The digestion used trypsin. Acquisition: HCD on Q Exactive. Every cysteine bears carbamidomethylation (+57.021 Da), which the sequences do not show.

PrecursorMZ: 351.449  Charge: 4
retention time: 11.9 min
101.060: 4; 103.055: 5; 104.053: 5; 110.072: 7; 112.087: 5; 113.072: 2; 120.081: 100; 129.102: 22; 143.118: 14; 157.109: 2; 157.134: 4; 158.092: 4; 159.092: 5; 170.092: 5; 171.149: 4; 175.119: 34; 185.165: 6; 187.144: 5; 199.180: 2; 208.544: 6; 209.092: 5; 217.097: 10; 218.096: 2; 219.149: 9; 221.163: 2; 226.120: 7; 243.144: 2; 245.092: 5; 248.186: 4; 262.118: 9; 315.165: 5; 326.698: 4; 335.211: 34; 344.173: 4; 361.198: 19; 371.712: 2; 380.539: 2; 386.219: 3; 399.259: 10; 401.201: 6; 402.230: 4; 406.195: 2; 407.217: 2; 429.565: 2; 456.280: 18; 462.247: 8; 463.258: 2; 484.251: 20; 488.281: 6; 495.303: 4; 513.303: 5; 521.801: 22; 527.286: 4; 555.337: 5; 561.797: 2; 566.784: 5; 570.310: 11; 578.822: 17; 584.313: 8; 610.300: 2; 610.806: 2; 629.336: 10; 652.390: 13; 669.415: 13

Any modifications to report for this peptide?
No, nothing to report.

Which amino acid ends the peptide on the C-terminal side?
Arginine, i.e. R.

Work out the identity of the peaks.
- 175.119: y1 +R
- 669.415: y6
- 335.211: y6++
- 399.259: y7++ +K
- 456.280: y8++ +N
- 521.801: y9++ +M
- 578.822: y10++ +N
- 386.219: y10+++
- 157.109: y1-H2O
- 158.092: y1-NH3
- 555.337: y5-NH3
- 652.390: y6-NH3
- 326.698: y6-NH3++
- 570.310: y10-NH3++
- 219.149: a2
- 226.120: int PGA
- 243.144: int NK
- 262.118: int FN
- 495.303: int PGALR
- 104.053: imm. M
- 112.087: imm. R-NH3
- 120.081: imm. F

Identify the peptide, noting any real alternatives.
{"VFNMNKPGALRR": "99%"}

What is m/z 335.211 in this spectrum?
Identity of m/z 335.211: y6++ - the last 6 residues (PGALRR), charge 2+.

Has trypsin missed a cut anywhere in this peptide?
Yes, 1: after R11.